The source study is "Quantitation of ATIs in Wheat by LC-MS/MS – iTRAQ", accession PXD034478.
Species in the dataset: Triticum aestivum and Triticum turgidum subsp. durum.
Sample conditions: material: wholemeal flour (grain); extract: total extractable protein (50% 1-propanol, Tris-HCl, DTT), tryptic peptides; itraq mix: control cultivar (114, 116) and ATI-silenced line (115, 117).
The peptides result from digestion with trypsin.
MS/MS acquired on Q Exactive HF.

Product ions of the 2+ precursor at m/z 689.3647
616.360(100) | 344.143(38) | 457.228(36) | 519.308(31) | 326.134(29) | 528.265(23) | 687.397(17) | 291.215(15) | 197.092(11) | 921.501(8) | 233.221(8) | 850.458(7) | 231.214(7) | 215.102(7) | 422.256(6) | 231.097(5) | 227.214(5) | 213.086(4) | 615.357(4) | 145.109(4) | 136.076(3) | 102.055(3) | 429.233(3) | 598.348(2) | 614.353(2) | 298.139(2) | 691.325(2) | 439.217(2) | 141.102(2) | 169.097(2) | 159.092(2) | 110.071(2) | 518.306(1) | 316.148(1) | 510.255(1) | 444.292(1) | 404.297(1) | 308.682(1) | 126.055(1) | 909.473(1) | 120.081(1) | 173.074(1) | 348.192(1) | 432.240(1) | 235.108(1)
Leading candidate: (ac)-ATELAYAPPMK(itraq4) (near certain)
Modified residues: acetylation on the N-terminus and an iTRAQ 4-plex tag on K11
Formula: C60[13C]3H100N13[15N]O18S
Precursor mass error: +1.2 ppm
Intensity explained: 90%
Bond coverage: 9 of 10
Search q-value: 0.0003
Residues the ladder does not order: A1-T2
Interpreted peaks: 102.055: Imm-E; 136.076: Imm-Y; 141.102: int(AP-28); 145.109: whole tag; 169.097: int(AP); 197.092: b2-18; 213.086: int(TE-18); 215.102: b2; 231.097: int(TE); 235.108: int(AY); 291.215: y1; 316.148: a3; 326.134: b3-18; 344.143: b3; 348.192: int(LAY); 422.256: y2; 429.233: a4; 439.217: b4-18; 457.228: b4; 510.255: b5-18; 519.308: y3; 528.265: b5; 598.348: y4-18; 616.360: y4; 687.397: y5; 691.325: b6; 850.458: y6; 921.501: y7